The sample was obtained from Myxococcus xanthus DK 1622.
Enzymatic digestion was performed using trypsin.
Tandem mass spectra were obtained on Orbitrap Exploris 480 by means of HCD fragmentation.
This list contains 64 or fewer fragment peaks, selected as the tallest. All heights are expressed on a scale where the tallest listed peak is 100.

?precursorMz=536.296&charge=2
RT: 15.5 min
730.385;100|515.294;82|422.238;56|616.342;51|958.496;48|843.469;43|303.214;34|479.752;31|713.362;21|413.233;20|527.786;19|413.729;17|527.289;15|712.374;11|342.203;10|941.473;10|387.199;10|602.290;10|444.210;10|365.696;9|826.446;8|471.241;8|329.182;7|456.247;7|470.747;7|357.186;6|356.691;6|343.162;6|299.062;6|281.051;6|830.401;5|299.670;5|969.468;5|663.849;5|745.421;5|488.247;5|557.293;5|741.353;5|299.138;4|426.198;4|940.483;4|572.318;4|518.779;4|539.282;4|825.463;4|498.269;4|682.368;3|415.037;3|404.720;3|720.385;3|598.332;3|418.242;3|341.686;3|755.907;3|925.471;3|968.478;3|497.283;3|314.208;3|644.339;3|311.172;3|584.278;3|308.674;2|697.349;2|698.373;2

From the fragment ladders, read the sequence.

The neutral mass of the precursor (m/z 536.296, 2+) is 1070.577 Da.

In the y series, reading runs from the C-terminus and begins at water plus a proton (19.018):
y2 303.214: +284.196 = a gap (could be K + R, in either order)
y3 418.242: +115.028 = D
y4 515.294: +97.052 = P
y5 616.342: +101.048 = T
y6 730.385: +114.043 = N
y7 843.469: +113.084 = L/I
y8 958.496: +115.027 = D
MH+ - last y ion: 113.09 = L/I

Beginning at a proton (1.007), read the b ions from the N-terminus:
b ion 342.203: +341.196 = unidentified residues
b ion 456.247: +114.044 = N
b ion 557.293: +101.046 = T
b ion 925.471: +368.178 = unidentified residues
From the end of the b ladder to the whole peptide (MH+, less water): 128.10 = K

Joining the ladders at b 925.471 and y 303.214: 156.09 = R

Result: IDINTPDRK, 1070.572 Da (calculated). The mass differences alone cannot distinguish L from I.

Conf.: firm, 99%
Matched peaks:
y2 +RK 303.214
y3 +D 418.242
y4 +P 515.294
y5 +T 616.342
y5++ 308.674
y6 +N 730.385
y6++ 365.696
y7 +I 843.469
y7++ 422.238
y8 +D 958.496
y8++ 479.752
b3 +IDI 342.203
b4 +N 456.247
b5 +T 557.293
b8 +PDR 925.471
y4-H2O 497.283
y4-NH3 498.269
y5-H2O 598.332
y5-H2O++ 299.670
y6-H2O 712.374
y6-NH3 713.362
y6-H2O++ 356.691
y6-NH3++ 357.186
y7-H2O 825.463
y7-NH3 826.446
y7-H2O++ 413.233
y7-NH3++ 413.729
y8-H2O 940.483
y8-NH3 941.473
y8-H2O++ 470.747
y8-NH3++ 471.241
b5-H2O 539.282
a3 314.208
precursor-H2O++ 527.289
int. INT-H2O 311.172
int. INT 329.182
int. DIN 343.162
int. DINT 444.210
precursor-H2O++ isotope 527.786